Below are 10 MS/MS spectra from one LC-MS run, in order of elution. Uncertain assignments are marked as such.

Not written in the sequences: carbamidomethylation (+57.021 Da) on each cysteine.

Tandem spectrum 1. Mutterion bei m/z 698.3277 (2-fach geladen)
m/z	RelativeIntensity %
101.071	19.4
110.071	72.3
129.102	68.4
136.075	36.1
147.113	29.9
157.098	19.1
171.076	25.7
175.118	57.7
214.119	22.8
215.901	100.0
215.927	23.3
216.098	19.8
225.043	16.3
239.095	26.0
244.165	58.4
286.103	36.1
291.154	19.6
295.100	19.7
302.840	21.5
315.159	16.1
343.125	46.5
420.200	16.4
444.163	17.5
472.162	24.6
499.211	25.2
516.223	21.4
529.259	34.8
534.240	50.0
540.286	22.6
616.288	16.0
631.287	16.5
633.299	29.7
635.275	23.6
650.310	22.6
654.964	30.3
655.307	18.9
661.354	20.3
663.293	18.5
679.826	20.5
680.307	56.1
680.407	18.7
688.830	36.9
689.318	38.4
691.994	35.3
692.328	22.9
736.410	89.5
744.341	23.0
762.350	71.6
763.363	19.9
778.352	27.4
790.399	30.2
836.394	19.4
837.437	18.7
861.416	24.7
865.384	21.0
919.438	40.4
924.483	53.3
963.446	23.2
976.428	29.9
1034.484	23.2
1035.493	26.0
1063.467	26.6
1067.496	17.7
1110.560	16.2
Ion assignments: 175.118 = y1 +R; 540.286 = y4 +EHV; 736.410 = y6 +PV; 924.483 = y8 +ST; 1110.560 = y10 +GE; 171.076 = b2 +(+26.02)-SG; 286.103 = b3 +D; 343.125 = b4 +G; 472.162 = b5 +E; 633.299 = y12-NH3++; 689.318 = parent-H2O++; 110.071 = imm H
Best hit: (+26.02)-SGDGESTPVEHVR, 85%
Mods: an acetaldehyde adduct on the N-terminus | Calculated monoisotopic mass: 1394.6426 Da | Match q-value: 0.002 | Protein match: Cytoplasmic FMR1-interacting protein 1 (Cyfip1, Q7TMB8) | Organism: Mus musculus

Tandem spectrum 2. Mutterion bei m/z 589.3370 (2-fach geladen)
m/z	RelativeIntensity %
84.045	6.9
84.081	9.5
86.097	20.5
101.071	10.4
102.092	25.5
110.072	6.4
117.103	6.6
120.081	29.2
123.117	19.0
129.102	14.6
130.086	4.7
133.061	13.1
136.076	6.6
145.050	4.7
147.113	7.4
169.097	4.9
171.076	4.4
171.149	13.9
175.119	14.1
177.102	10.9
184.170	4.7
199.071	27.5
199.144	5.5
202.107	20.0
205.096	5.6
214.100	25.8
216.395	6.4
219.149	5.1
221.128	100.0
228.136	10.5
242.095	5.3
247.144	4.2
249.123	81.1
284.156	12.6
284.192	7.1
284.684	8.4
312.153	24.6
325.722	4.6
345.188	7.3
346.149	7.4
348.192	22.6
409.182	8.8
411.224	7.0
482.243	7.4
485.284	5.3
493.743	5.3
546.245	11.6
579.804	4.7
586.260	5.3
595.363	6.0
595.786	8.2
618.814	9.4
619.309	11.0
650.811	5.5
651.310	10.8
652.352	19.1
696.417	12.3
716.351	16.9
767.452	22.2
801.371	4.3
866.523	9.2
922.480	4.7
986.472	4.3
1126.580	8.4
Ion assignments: 175.119 = y1 +R; 595.363 = y5; 696.417 = y6 +T; 767.452 = y7 +A; 866.523 = y8 +V; 199.071 = b2 +(+26.02)-DG; 312.153 = b3 +L; 411.224 = b4 +V; 171.076 = a2; 284.156 = a3; 86.097 = imm L/I; 110.072 = imm H
Best hit: (+26.02)-DGLVATAVLHR, 80%

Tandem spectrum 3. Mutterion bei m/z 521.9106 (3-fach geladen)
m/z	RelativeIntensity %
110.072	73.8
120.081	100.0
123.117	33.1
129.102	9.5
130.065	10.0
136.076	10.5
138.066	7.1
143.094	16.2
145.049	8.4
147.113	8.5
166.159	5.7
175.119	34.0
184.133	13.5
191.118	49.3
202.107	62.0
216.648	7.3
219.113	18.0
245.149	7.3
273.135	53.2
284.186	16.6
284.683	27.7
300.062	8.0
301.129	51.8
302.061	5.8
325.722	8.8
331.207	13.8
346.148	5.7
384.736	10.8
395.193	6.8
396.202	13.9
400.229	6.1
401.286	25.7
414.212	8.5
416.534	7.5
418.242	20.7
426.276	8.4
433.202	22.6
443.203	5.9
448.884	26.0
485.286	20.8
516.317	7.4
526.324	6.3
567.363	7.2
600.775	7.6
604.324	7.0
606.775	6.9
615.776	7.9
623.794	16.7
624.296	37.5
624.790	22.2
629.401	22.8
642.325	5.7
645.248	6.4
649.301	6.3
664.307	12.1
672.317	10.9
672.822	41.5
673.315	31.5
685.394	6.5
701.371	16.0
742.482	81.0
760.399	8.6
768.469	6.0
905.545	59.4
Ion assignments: 175.119 = y1 +R; 331.207 = y3 +GV; 418.242 = y4 +S; 604.324 = y5 +W; 701.371 = y6 +P; 624.790 = y11++; 673.315 = y12++ +P; 219.113 = b2 +FA; 400.229 = y4-H2O; 615.776 = y11-H2O++; 664.307 = y12-H2O++; 191.118 = a2; 395.193 = internal APPE; 645.248 = internal PPEAPE(+23.96); 120.081 = imm F
Best hit: FAPPEAPEPWSGVR, carrying an aluminium ion in place of three protons (+23.958 Da) at an undetermined site, 90%

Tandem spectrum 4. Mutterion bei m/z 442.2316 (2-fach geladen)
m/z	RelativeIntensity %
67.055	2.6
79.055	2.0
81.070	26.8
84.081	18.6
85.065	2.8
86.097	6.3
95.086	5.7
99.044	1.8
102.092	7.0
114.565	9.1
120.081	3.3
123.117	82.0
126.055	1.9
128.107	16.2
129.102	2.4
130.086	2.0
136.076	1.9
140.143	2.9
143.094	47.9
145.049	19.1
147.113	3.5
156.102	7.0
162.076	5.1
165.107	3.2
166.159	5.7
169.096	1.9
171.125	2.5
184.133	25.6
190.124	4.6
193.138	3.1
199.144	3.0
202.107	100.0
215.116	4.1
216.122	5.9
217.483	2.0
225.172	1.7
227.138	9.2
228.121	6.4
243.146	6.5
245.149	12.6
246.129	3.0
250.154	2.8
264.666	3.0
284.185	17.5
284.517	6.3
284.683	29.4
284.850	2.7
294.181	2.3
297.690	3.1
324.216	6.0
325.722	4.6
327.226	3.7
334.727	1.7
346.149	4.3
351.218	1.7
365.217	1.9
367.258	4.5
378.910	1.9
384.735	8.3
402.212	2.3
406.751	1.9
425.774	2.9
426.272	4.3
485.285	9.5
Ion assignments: 147.113 = y1 +K; 294.181 = y2 +F; 365.217 = y3 +A; 156.102 = b1 +(+42.01)-I; 227.138 = b2 +A; 129.102 = y1-H2O; 130.086 = y1-NH3; 128.107 = a1; 199.144 = a2; 84.081 = imm K-NH3; 86.097 = imm L/I; 120.081 = imm F; 136.076 = imm Y
Best hit: (+42.01)-IAEYAFK, 40%

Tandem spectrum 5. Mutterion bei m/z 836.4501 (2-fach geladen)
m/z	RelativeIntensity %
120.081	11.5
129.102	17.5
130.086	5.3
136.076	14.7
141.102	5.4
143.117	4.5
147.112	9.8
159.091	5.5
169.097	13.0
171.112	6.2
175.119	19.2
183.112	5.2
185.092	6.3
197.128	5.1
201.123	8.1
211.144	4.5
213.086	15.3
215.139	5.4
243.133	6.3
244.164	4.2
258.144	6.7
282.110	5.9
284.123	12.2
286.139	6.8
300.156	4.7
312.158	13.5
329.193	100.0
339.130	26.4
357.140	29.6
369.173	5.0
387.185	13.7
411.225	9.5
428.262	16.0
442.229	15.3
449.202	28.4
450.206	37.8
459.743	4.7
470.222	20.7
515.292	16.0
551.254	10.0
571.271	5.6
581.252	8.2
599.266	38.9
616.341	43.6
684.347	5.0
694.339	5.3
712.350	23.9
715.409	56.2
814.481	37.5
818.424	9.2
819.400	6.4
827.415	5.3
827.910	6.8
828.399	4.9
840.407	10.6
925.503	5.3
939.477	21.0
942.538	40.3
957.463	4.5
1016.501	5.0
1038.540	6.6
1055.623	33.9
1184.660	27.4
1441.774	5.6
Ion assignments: 175.119 = y1 +R; 329.193 = y3 +PG; 428.262 = y4 +V; 515.292 = y5 +S; 616.341 = y6 +T; 715.409 = y7 +V; 814.481 = y8 +V; 942.538 = y9 +Q; 1055.623 = y10 +L; 1184.660 = y11 +E; 925.503 = y9-NH3; 213.086 = b2-H2O; 357.140 = b4-H2O; 470.222 = b5-H2O; 599.266 = b6-H2O; 712.350 = b7-H2O; 840.407 = b8-H2O; 939.477 = b9-H2O; 1038.540 = b10-H2O; 143.117 = internal GL-CO; 171.112 = internal GL; 183.112 = internal VT-H2O; 197.128 = internal VP; 201.123 = internal VT; 215.139 = internal LE-CO; 243.133 = internal LE; 258.144 = internal SGL; 300.156 = internal GLE; 387.185 = internal SGLE
Best hit: (+42.01)-TSSGLELQVVTSVPGR, 60%

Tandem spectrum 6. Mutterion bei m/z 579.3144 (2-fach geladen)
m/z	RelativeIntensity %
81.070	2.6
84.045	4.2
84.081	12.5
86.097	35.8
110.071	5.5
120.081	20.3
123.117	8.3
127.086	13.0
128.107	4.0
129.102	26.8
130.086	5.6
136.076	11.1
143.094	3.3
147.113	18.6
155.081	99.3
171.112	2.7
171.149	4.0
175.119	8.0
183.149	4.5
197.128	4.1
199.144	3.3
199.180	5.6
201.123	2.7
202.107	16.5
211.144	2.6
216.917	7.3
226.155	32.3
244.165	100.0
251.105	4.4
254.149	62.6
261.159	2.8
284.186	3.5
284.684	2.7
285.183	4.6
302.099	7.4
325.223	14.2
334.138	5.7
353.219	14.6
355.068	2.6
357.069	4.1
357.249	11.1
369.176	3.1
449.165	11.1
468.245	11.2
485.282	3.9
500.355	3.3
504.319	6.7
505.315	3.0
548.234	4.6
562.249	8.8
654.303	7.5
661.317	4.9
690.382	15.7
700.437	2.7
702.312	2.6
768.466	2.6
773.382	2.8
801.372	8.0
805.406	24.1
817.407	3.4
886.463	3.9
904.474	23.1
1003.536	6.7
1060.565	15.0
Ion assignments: 147.113 = y1 +K; 244.165 = y2 +P; 357.249 = y3 +L; 504.319 = y4 +F; 690.382 = y6 +GE; 805.406 = y7 +D; 904.474 = y8 +V; 1003.536 = y9 +V; 1060.565 = y10 +G; 155.081 = b2 +PG; 254.149 = b3 +V; 353.219 = b4 +V; 468.245 = b5 +D; 654.303 = b7 +GE; 801.372 = b8 +F; 129.102 = y1-H2O; 130.086 = y1-NH3; 886.463 = y8-H2O; 127.086 = a2; 226.155 = a3; 325.223 = a4; 773.382 = a8; 171.149 = internal VV-CO; 183.149 = internal LP-CO; 199.144 = internal VV; 211.144 = internal LP; 261.159 = internal FL; 302.099 = internal DGE; 334.138 = internal GEF; 449.165 = internal DGEF; 84.045 = imm E-H2O; 84.081 = imm K-NH3; 86.097 = imm L/I; 120.081 = imm F
Best hit: PGVVDGEFLPK, 99%
Mods: none | Calculated monoisotopic mass: 1156.6128 Da | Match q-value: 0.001

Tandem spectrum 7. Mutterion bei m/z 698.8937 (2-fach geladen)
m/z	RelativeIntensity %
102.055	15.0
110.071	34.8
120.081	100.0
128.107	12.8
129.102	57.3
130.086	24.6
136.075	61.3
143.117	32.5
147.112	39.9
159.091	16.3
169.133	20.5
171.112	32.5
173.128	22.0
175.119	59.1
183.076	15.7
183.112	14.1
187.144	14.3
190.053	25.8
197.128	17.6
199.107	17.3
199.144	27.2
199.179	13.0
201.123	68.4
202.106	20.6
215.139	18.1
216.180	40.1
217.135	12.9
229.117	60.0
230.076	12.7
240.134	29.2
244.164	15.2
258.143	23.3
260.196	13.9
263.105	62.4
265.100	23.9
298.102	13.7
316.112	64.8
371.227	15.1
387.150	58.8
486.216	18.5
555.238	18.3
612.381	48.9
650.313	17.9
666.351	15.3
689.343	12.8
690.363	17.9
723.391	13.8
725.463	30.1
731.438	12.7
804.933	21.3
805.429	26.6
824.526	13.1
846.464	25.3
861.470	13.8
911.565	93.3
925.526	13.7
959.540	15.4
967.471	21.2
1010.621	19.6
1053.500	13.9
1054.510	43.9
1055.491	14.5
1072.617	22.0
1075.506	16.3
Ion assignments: 175.119 = y1 +R; 612.381 = y5; 725.463 = y6 +I; 824.526 = y7 +V; 911.565 = y8 +S; 1010.621 = y9 +V; 316.112 = b3 +(+42.01)-SAD; 387.150 = b4 +A; 486.216 = b5 +V; 183.076 = b2-H2O; 298.102 = b3-H2O; 555.238 = b6-H2O; 102.055 = a1; 240.134 = internal AVS-H2O; 258.143 = internal AVS
Best hit: (+42.01)-SADAVSVIPVLQR, 90%
Mods: acetylation on the N-terminus | Calculated monoisotopic mass: 1395.7722 Da | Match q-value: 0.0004 | Protein match: ADP-sugar pyrophosphatase (Nudt5, Q9JKX6) | Organism: Mus musculus

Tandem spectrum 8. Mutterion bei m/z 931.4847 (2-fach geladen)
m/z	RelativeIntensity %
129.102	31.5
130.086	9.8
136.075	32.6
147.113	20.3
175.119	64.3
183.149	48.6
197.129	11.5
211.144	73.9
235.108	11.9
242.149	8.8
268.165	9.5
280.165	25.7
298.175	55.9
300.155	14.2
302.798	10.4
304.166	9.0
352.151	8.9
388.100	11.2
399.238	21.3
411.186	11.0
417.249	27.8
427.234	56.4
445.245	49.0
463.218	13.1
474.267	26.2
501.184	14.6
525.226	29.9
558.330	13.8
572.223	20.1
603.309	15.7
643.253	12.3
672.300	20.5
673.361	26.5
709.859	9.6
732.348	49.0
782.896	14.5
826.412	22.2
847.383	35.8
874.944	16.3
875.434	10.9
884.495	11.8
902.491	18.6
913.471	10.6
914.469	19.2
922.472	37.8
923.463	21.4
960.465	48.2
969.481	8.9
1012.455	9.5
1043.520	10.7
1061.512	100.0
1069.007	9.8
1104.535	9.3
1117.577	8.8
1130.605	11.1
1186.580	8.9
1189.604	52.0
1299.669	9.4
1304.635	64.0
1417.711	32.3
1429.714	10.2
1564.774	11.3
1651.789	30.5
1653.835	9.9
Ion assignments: 175.119 = y1 +R; 474.267 = y4 +ALD; 603.309 = y5 +E; 732.348 = y6 +E; 847.383 = y7 +D; 960.465 = y8 +L; 1061.512 = y9 +T; 1189.604 = y10 +K; 1304.635 = y11 +D; 1417.711 = y12 +L; 1564.774 = y13 +F; 782.896 = y13++; 826.412 = y14++ +S; 211.144 = b2 +(+26.02)-IA; 298.175 = b3 +S; 445.245 = b4 +F; 558.330 = b5 +L; 673.361 = b6 +D; 902.491 = b8 +KT; 1130.605 = b10 +LD; 280.165 = b3-H2O; 427.234 = b4-H2O; 884.495 = b8-H2O; 183.149 = a2; 417.249 = a4; 922.472 = parent-H2O++; 235.108 = internal SF; 300.155 = internal ALD; 463.218 = internal SFLD
Best hit: (+26.02)-IASFLDKTLDEEALDR, 85%
Mods: an acetaldehyde adduct on the N-terminus | Calculated monoisotopic mass: 1860.9469 Da | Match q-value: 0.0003 | Protein match: Sulfotransferase 1B1 (Sult1b1, Q9QWG7) | Organism: Mus musculus

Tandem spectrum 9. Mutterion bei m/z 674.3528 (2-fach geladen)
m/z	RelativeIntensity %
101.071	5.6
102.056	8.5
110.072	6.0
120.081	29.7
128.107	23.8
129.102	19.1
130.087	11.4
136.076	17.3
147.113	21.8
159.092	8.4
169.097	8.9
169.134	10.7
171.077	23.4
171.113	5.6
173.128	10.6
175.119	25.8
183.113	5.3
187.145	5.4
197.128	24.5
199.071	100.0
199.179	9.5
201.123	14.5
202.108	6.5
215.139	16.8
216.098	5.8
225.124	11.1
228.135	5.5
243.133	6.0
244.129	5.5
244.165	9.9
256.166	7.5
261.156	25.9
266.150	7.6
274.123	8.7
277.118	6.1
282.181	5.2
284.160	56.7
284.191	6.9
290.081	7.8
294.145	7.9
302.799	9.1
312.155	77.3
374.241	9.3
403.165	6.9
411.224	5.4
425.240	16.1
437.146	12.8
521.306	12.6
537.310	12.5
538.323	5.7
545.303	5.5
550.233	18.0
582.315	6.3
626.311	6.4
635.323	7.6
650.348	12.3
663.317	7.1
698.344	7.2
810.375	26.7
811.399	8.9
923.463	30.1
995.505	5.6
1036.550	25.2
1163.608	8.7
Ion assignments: 147.113 = y1 +K; 261.156 = y2 +N; 374.241 = y3 +I; 521.306 = y4 +F; 650.348 = y5 +E; 810.375 = y6 +C; 923.463 = y7 +L; 1036.550 = y8 +I; 199.071 = b2 +(+26.02)-DG; 312.155 = b3 +I; 425.240 = b4 +I; 538.323 = b5 +L; 698.344 = b6 +C; 129.102 = y1-H2O; 130.087 = y1-NH3; 244.129 = y2-NH3; 294.145 = b3-H2O; 171.077 = a2; 284.160 = a3; 171.113 = internal GI; 228.135 = internal IN; 274.123 = internal LC; 277.118 = internal EF; 290.081 = internal CE; 403.165 = internal LCE; 437.146 = internal CEF; 550.233 = internal LCEF; 102.056 = imm E; 120.081 = imm F
Best hit: (+26.02)-DGIILCEFINK, 90%
Mods: an acetaldehyde adduct on the N-terminus | Calculated monoisotopic mass: 1346.6904 Da | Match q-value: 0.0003 | Protein match: Calponin-1 (Cnn1, Q08091) | Organism: Mus musculus

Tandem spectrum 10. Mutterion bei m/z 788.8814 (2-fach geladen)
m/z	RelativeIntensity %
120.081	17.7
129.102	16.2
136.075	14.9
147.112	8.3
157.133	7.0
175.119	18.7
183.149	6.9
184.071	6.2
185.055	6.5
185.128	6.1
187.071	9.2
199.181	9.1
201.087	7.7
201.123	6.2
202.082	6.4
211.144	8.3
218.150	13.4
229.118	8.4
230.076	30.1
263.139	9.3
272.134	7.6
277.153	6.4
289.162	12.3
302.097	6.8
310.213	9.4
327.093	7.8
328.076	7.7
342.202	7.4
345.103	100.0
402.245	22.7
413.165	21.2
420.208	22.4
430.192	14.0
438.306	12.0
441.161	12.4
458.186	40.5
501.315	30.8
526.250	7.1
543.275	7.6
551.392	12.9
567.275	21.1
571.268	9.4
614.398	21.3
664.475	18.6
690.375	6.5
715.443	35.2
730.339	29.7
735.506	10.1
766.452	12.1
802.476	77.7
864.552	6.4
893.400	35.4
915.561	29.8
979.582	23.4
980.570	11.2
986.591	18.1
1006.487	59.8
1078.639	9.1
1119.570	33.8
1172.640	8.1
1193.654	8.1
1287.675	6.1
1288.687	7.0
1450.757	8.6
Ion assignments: 147.112 = y1 +K; 218.150 = y2 +A; 420.208 = y4 +SD; 567.275 = y5 +F; 730.339 = y6 +Y; 893.400 = y7 +Y; 1006.487 = y8 +L; 1119.570 = y9 +I; 230.076 = b2 +NN(+0.98); 345.103 = b3 +D; 458.186 = b4 +L; 571.268 = b5 +I; 129.102 = y1-H2O; 201.123 = y2-NH3; 327.093 = b3-H2O; 328.076 = b3-NH3; 441.161 = b4-NH3; 202.082 = a2; 430.192 = a4; 543.275 = a5; 187.071 = internal DA; 229.118 = internal DL; 277.153 = internal LY; 342.202 = internal DLI; 120.081 = imm F; 136.075 = imm Y
Best hit: NN(+0.98)DLILYYFSDAK, 80%; or N(+0.98)NDLILYYFSDAK, 15%
Protein match: Long-chain-fatty-acid--CoA ligase 5 (Acsl5, Q8JZR0) | Organism: Mus musculus

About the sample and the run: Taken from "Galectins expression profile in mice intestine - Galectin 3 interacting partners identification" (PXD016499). Species sampled: Mus musculus. Recorded for this sample: strain: C57BL/6; material: jejunum enterocytes. Peptides were generated by digestion with trypsin. Fragmentation was done with HCD.